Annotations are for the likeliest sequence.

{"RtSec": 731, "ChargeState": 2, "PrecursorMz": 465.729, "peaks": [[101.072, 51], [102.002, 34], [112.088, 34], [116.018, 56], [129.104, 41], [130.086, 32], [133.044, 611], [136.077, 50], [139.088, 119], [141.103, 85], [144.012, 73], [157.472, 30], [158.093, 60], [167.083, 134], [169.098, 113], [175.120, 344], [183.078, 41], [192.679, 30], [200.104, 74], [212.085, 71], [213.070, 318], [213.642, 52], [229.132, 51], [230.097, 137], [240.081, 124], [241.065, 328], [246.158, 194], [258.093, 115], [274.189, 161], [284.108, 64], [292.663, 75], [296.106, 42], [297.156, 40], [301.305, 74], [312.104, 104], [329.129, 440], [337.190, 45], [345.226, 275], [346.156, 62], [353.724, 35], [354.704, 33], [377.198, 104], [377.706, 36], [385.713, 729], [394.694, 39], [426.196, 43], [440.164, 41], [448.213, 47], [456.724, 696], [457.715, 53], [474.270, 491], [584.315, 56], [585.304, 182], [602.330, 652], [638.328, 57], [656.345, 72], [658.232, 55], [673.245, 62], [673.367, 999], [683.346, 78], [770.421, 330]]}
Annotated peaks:
175.12	y(1) +R
246.16	y(2) +A
345.23	y(3) +V
474.27	y(4) +E
602.33	y(5) +Q
673.37	y(6) +A
337.19	y(6)^2
770.42	y(7) +P
385.71	y(7)^2
258.09	b(2) +C[+57.0215]P
329.13	b(3) +A
158.09	y(1)-17
229.13	y(2)-17
584.32	y(5)-18
585.30	y(5)-17
292.66	y(5)-18^2
656.35	y(6)-17
377.20	y(7)-17^2
240.08	b(2)-18
440.16	b(4)-17
133.04	a(1)
230.10	a(2)
456.72	prec-18^2
141.10	int(PA-28)
169.10	int(PA)
200.10	int(AQ)
297.16	int(PAQ)
101.07	imm(Q)
112.09	imm(R-17)
Assignment: C[+57.0215]PAQEVAR
ID confidence: 99%
Mods: carbamidomethylation on C1 | Chemical formula: C37H63N13O13S | Calculated mass: 929.4389 Da | Bonds covered: 7 of 7 | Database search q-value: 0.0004 | Source protein: Interleukin-6 receptor subunit alpha (IL6R, P08887) | Species: Homo sapiens | Neutral mass: 929.443 Da

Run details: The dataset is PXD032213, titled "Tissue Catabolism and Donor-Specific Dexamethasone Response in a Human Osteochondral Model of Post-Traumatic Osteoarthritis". Biological source: Homo sapiens. Sample details: material: explant culture medium; clinical group: normal (Collins grade 0-1); treatment: mechanical injury + TNF-alpha/IL-6/sIL-6R; dose: 60% strain impact; 25 ng/mL TNF-alpha + 50 ng/mL IL-6 + 250 ng/mL sIL-6R; time: pooled medium days 3-21; medium: low-glucose phenol red-free DMEM. Proteolysis was carried out with trypsin. Spectra from Q Exactive HF-X, fragmentation method HCD.